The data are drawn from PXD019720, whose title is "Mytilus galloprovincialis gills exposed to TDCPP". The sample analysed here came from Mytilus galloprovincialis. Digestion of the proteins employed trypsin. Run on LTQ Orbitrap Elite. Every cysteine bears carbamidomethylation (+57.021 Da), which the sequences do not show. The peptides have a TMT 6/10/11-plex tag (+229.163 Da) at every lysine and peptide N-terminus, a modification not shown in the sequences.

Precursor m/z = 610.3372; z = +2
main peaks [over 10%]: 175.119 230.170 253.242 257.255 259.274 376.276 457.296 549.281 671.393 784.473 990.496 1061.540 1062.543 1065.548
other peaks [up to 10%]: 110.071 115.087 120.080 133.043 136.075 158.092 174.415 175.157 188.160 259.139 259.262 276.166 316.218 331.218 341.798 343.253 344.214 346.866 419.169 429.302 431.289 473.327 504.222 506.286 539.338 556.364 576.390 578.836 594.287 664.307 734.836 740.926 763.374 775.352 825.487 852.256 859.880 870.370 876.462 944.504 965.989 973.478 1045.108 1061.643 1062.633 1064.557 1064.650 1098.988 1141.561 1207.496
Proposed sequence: NLVDLCTR
Certainty: 0.99
Modified residues: only the fixed ones | Formula: C48[13C]4H91N14[15N]O16S | Monoisotopic mass: 1218.6593 Da | Mass error: +0.4 ppm | Explained intensity: 32% | Bonds covered: 7 of 7 | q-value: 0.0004
Marked peaks:
m/z 133.043: immonium C(cam)
m/z 158.092: y1-17
m/z 175.119: y1
m/z 230.170: whole tag
m/z 259.139: y2-17
m/z 276.166: y2
m/z 316.218: a1
m/z 344.214: b1
m/z 419.169: y3-17
m/z 429.302: a2
m/z 457.296: b2
m/z 539.338: b3-17
m/z 549.281: y4
m/z 556.364: b3
m/z 664.307: y5
m/z 671.393: b4
m/z 763.374: y6
m/z 784.473: b5
m/z 876.462: y7
m/z 944.504: b6